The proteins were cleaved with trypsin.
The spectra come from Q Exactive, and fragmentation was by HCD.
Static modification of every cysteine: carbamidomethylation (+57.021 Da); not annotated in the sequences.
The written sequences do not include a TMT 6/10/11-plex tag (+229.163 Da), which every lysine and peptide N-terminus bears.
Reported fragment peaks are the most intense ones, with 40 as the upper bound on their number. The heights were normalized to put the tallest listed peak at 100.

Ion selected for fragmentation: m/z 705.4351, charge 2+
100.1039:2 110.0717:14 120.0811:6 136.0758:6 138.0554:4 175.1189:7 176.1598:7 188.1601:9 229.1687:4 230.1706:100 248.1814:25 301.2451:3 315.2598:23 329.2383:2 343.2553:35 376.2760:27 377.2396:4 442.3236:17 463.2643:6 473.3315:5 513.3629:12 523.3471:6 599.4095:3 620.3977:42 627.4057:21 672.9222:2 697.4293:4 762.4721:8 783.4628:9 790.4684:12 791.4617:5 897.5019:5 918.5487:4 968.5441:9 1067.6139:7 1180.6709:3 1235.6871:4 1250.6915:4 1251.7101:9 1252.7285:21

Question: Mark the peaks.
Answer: 376.2760 = y1 +K | 523.3471 = y2 +F | 620.3977 = y3 +P | 783.4628 = y4 +Y | 897.5019 = y5 +N | 968.5441 = y6 +A | 1067.6139 = y7 +V | 343.2553 = b1 +I | 442.3236 = b2 +V | 513.3629 = b3 +A | 627.4057 = b4 +N | 790.4684 = b5 +Y | 315.2598 = a1 | 599.4095 = a4 | 762.4721 = a5 | 120.0811 = Imm-F | 136.0758 = Imm-Y | 230.1706 = intact tag

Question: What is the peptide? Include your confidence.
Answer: IVANYPFK
Match probability: 99%

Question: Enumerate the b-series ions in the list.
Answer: b1, b2, b3, b4 and b5.

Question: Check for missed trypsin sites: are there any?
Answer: There are none.